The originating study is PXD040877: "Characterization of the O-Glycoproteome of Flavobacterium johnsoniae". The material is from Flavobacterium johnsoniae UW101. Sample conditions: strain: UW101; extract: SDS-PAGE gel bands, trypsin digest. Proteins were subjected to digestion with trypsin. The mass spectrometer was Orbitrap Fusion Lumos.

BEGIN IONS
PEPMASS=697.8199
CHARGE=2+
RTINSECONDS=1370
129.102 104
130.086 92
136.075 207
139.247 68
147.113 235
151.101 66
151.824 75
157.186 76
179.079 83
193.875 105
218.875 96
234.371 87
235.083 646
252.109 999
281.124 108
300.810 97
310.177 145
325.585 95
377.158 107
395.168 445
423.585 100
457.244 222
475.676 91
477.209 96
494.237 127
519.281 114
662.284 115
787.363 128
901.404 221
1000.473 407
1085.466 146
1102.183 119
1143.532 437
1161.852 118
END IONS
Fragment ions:
| m/z | ion |
|---|---|
| 129.102 | y1-H2O+ |
| 130.086 | y1-NH3+ |
| 136.075 | immonium Y |
| 147.113 | y1+ |
| 235.083 | b2-NH3+ |
| 252.109 | b2+ |
| 281.124 | internal HE(+14.02) |
| 310.177 | y2+ |
| 377.158 | b3-H2O+ |
| 395.168 | b3+ |
| 457.244 | y3+ |
| 477.209 | b4-NH3+ |
| 494.237 | b4+ |
| 662.284 | b6-NH3+ |
| 787.363 | y7+ |
| 901.404 | y8+ |
| 1000.473 | y9+ |
| 1085.466 | b10+ |
| 1143.532 | y10+ |
Best candidate: NHE(+14.02)VNASGDFYK - 90%
Molecular formula: C61H87N17O21
Monoisotopic mass: 1393.6262 Da
Mass error: -0.7 ppm
Matched intensity: 78%
Backbone bonds with an ion: 7 of 11
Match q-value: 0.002
Protein match: YD repeat protein (Fjoh_0606, A5FMC0)
Species: Flavobacterium johnsoniae
Order not fixed by the main ion series: N1-H2, A6-D9